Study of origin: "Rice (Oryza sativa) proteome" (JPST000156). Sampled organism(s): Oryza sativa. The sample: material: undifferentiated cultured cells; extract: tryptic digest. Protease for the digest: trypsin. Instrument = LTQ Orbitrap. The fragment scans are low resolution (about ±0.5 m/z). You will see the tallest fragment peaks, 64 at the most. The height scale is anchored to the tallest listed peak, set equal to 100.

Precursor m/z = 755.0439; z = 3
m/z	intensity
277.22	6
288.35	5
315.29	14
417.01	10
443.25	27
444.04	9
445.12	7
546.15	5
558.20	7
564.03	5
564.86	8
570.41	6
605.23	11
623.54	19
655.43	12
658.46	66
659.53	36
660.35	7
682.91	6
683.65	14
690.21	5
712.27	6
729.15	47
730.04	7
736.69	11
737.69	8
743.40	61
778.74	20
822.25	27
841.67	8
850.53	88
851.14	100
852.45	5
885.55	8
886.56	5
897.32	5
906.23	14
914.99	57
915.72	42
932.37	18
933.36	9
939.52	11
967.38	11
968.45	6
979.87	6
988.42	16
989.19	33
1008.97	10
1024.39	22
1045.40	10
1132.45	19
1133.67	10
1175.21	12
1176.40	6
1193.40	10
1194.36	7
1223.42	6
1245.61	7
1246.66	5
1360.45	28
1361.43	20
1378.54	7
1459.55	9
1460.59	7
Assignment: ESAFEGSVFTHADVKPGMVVR (confidence 99%)
Error: -0.2 ppm
Intensity explained: 48%
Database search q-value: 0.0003
Organism: Oryza sativa
Order taken from the database: H11-D13, V14-K15, P16-V20
Fragment annotation:
| m/z | ion |
|---|---|
| 658.46 | y6 |
| 885.55 | y8 +VK |
| 443.25 | y8 2+ |
| 605.23 | y11 2+ +HAD |
| 655.43 | y12 2+ +T |
| 729.15 | y13 2+ +F |
| 778.74 | y14 2+ +V |
| 822.25 | y15 2+ +S |
| 850.53 | y16 2+ +G |
| 914.99 | y17 2+ +E |
| 988.42 | y18 2+ +F |
| 1024.39 | y19 2+ +A |
| 712.27 | y20 3+ +S |
| 288.35 | b3 +ESA |
| 564.03 | b5 +FE |
| 1378.54 | b13 |
| 1045.40 | b20 2+ |
| 841.67 | y16-H2O 2+ |
| 906.23 | y17-H2O 2+ |
| 546.15 | b5-H2O |
| 1245.61 | b12-H2O |
| 623.54 | b12-H2O 2+ |
| 659.53 | y6 iso1 |
| 886.56 | y8 iso1 |
| 1246.66 | b12-H2O iso1 |